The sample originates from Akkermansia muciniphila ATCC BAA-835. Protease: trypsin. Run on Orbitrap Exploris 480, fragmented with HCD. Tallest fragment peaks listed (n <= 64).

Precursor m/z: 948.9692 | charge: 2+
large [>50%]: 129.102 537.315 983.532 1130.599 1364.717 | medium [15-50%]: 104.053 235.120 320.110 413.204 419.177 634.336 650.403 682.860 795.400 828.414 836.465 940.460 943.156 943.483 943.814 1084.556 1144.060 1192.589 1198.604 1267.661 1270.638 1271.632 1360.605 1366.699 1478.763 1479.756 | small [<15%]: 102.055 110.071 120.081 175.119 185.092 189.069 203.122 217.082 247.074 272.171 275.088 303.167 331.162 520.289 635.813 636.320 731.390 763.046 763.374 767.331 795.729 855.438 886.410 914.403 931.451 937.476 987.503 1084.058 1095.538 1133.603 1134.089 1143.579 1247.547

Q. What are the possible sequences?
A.
#1 GMMVNPHFFGEIPPAPR, 0.99

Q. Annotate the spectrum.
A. 102.055 [imm. E], 104.053 [imm. M], 110.071 [imm. H], 120.081 [imm. F], 175.119 [y1], 189.069 [b2], 235.120 [internal-PH], 272.171 [y2], 320.110 [b3], 419.177 [b4], 520.289 [y5-NH3], 537.315 [y5], 634.336 [y11²⁺], 650.403 [y6], 682.860 [y12²⁺], 767.331 [b7], 836.465 [y8], 886.410 [a8], 914.403 [b8], 940.460 [p-NH3²⁺], 983.532 [y9], 1130.599 [y10], 1247.547 [b11], 1267.661 [y11], 1360.605 [b12], 1364.717 [y12], 1478.763 [y13], 1479.756 [y13 isotope]

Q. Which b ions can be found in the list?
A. b2, b3, b4, b7, b8, b11 and b12.

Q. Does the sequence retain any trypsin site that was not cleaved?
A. Zero.

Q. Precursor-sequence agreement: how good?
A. Compared with the calculated m/z (948.9660), the error amounts to +3.4 ppm.